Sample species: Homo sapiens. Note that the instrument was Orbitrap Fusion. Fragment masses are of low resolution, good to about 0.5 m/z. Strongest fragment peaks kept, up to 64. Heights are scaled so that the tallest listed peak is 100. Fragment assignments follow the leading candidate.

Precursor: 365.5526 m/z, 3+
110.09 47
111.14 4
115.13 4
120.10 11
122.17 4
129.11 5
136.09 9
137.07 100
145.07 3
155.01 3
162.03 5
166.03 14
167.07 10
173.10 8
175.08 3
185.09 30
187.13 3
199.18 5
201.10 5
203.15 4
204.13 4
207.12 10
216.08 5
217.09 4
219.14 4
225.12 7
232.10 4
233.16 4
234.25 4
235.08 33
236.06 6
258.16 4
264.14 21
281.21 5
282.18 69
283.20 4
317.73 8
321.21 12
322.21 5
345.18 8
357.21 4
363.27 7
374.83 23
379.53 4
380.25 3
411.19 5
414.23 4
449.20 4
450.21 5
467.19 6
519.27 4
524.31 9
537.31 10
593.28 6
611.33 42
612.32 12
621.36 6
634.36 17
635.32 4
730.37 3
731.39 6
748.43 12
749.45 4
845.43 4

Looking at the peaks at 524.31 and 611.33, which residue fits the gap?
Taking the difference yields 87.02, in agreement with serine (S), residue mass 87.03.

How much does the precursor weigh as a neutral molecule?
The m/z less the proton mass (1.00728), all multiplied by 3, is 1093.636 Da.

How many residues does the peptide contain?
9 residues in total.

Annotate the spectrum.
185.09 y1 +R(+10.01); 282.18 y2 +P; 411.19 y3 +E; 524.31 y4 +L; 611.33 y5 +S; 748.43 y6 +H; 374.83 y6²⁺; 845.43 y7 +P; 264.14 y2-H2O; 233.16 b2-NH3; 110.09 imm. H; 612.32 y5 iso1; 749.45 y6 iso1

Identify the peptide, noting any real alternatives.
LK(+8.01)PHSLEPR(+10.01)
How sure: firm

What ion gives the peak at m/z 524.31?
The ion y4 accounts for m/z 524.31: the last 4 residues (LEPR), charge 1+.

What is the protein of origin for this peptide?
RING finger protein unkempt homolog (UNK, Q9C0B0), residues 438 to 446.

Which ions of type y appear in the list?
y1, y2, y3, y4, y5, y6 and y7.